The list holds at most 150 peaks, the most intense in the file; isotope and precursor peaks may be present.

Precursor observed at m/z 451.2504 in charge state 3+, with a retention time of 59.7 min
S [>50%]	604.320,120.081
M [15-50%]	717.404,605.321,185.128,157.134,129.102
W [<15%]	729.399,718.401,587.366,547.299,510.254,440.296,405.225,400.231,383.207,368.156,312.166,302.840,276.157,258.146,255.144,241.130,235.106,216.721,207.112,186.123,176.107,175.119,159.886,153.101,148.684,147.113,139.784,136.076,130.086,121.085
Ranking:
1) FTRPINLSFEK	99%
Modifications: none | Formula: C63H98N16O17 | Monoisotopic mass: 1350.7296 Da | Backbone bonds with an ion: 5 of 10 | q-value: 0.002 | Precursor neutral mass: 1350.729 Da
Matched peaks: 120.08 F immonium, 129.10 y1-18, 258.15 y2-18, 147.11 y1, 729.40 b6, 510.25 y4, 276.16 y2, 405.23 b3, 121.09 F immonium isotope, 130.09 y1-17
Probably mixed in: ALIGFAGPR (2+, m/z 451.27): 175.12 y1, 185.13 b2, 400.23 y4, 547.30 y5, 604.32 y6, 717.40 y7

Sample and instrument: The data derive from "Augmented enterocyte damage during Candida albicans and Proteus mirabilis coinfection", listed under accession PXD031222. Organisms in this study: Candida albicans and Proteus mirabilis HI4320. Sample conditions: strain: HI4320; medium: KBM cell culture medium; treatment: none (unconditioned medium); time: 5 h. Proteins were cut into peptides with trypsin. Mass spectrometer used: Q Exactive HF.